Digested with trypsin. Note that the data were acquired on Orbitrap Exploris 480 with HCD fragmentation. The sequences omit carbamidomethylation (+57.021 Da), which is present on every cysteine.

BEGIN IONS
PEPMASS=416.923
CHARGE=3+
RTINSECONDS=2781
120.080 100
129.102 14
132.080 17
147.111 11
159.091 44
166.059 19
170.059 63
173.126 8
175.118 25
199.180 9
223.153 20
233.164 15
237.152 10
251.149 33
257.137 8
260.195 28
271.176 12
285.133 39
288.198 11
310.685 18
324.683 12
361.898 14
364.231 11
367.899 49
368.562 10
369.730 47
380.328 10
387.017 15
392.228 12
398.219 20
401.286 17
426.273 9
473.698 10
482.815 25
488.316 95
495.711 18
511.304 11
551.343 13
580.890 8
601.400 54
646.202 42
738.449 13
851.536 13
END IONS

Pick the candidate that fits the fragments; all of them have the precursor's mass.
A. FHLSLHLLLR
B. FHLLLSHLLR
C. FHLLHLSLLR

Option C.

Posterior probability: 99%
Annotated peaks: Imm-F at 120.080, y1 at 175.118, internal-HL-CO at 223.153, internal-HL at 251.149, a2 at 257.137, y2-NH3 at 271.176, b2 at 285.133, y2 at 288.198, b5++ at 324.683, internal-HLL at 364.231, y9+++ at 367.899, y6++ at 369.730, b3 at 398.219, y3 at 401.286, y7++ at 426.273, y8++ at 482.815, y4 at 488.316, b4 at 511.304, y9++ at 551.343, y5 at 601.400, y6 at 738.449, y7 at 851.536